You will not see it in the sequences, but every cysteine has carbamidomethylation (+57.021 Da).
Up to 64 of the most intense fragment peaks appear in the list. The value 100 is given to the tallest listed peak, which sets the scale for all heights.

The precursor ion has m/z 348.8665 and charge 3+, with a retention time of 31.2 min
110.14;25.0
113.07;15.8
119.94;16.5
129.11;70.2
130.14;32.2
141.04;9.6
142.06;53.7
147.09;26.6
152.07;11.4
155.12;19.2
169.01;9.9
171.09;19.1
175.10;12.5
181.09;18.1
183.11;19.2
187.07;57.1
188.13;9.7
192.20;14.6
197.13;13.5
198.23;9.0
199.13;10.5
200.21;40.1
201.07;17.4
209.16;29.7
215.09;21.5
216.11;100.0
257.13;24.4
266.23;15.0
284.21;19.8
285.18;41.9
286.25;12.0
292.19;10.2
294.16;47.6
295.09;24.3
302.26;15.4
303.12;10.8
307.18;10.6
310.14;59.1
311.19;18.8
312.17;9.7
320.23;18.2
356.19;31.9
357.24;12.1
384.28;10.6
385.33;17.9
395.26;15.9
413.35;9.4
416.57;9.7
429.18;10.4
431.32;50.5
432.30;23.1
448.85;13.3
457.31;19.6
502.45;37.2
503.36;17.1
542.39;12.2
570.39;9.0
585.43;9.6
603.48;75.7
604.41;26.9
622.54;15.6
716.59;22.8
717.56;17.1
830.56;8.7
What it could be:
- ITNLTAHFK 99%
Elemental formula: C48H77N13O13
Mass error: +1.2 ppm
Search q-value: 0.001
Taxon: Methylorubrum extorquens
Observed mass: 1043.578 Da
Fragment ions:
mz,ion
216.11,y3 2+
603.48,y5
129.11,y1-H2O
187.07,a2
431.32,y3
294.16,y2
502.45,y4
604.41,y5 M+1
147.09,y1
110.14,immonium H
716.59,y6
215.09,b2
302.26,y5 2+
197.13,b2-H2O
830.56,y7

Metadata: The sample derives from Methylorubrum extorquens PA1. Sample conditions: strain: PA1; material: bacterial cells. The proteins were cleaved with trypsin. Instrument: Orbitrap Fusion, HCD. Expect fragment mass errors of up to 0.5 m/z.